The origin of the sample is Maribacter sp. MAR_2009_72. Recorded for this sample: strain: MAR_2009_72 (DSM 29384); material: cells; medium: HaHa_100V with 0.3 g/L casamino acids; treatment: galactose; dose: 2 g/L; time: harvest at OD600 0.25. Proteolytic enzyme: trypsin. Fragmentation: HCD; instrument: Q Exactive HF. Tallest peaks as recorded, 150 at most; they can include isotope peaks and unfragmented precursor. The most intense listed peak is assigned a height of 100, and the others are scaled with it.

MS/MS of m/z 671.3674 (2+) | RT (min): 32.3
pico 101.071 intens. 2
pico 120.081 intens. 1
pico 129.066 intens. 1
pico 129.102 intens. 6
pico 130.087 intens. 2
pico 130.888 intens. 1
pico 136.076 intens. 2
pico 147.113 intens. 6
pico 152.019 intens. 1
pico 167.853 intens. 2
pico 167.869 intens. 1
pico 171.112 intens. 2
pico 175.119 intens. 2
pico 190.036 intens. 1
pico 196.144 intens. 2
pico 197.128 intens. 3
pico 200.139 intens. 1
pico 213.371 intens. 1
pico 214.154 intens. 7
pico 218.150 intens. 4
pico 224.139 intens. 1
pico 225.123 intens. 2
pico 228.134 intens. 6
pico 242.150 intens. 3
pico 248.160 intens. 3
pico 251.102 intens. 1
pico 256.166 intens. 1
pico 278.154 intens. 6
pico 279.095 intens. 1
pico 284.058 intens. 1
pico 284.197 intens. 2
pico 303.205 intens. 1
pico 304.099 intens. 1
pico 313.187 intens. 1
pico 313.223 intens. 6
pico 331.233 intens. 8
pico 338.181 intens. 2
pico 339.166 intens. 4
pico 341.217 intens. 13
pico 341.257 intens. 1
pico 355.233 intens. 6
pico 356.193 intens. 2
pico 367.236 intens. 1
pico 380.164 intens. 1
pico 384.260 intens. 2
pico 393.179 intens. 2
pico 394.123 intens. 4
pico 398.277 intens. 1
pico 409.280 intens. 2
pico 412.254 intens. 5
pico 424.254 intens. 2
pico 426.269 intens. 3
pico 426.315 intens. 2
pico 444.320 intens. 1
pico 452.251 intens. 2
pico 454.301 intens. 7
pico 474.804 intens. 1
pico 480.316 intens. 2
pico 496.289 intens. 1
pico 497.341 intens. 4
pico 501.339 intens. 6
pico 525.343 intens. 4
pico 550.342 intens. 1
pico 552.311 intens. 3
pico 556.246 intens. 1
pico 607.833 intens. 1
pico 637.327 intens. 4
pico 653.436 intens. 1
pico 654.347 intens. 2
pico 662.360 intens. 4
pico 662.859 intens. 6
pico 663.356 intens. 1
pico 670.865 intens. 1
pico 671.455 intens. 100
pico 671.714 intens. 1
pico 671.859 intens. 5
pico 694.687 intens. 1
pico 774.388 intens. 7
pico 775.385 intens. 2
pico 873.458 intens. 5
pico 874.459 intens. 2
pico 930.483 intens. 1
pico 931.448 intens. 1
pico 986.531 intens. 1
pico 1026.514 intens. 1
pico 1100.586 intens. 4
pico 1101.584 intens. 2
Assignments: 147.113: y1 | 248.160: y2 | 637.327: y6 | 774.388: y7 | 873.458: y8 | 986.531: y9 | 1100.586: y10 | 242.150: b2 | 356.193: b3 | 129.102: y1-H2O | 130.087: y1-NH3 | 224.139: b2-H2O | 225.123: b2-NH3 | 338.181: b3-H2O | 339.166: b3-NH3 | 452.251: b4-NH3 | 930.483: b9-NH3 | 101.071: a1 | 214.154: a2 | 662.360: parent-H2O++ | 662.859: parent-NH3++ | 341.217: internal INI | 380.164: internal HGAN | 120.081: F immonium | 663.356: parent-NH3++ isotope | 775.385: y7 isotope | 874.459: y8 isotope | 1101.584: y10 isotope
Shortlist:
- QINIVHGANFTK (0.99)
PTMs: none
Elemental formula: C60H96N18O17
Calculated monoisotopic mass: 1340.7201 Da
Intensity explained: 29%
Measured neutral mass: 1340.720 Da
Stretches of unproven order: Q1-I2, G7-F10